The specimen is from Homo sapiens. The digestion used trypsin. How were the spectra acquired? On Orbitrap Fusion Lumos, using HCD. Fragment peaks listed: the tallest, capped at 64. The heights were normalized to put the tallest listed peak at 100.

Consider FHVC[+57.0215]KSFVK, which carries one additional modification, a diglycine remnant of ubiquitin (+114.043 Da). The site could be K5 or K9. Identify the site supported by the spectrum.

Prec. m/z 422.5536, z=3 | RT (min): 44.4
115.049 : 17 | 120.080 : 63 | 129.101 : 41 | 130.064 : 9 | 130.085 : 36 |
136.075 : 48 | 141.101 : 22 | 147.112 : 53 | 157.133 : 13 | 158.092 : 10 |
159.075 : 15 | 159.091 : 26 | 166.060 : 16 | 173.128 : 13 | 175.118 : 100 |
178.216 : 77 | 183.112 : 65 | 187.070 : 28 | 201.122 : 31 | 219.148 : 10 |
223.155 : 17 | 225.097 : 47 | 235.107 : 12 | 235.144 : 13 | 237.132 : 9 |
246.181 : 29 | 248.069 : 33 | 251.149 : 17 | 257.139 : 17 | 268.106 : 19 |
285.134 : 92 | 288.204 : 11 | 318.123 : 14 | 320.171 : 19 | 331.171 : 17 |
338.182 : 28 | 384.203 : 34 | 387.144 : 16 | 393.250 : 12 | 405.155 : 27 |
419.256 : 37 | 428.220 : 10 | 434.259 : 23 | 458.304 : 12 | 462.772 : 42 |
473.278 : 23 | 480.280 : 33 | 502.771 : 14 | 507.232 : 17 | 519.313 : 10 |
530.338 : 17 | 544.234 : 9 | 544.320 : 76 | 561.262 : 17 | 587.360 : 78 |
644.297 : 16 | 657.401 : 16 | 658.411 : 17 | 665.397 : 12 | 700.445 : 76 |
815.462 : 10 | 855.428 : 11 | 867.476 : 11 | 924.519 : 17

The site of modification is K5; the peptide is FHVC[+57.0215]K[+114.0429]SFVK. Fits K5, not K9: y1 at 147.112, y2 at 246.181 and y4 at 480.280.

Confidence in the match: very high
Annotation: 147.112 -> y1 +K, 246.181 -> y2 +V, 393.250 -> y3 +F, 480.280 -> y4 +S, 285.134 -> b2 +FH, 384.203 -> b3 +V, 544.234 -> b4 +C[+57.0215], 129.101 -> y1-H2O, 130.085 -> y1-NH3, 257.139 -> a2, 120.080 -> imm F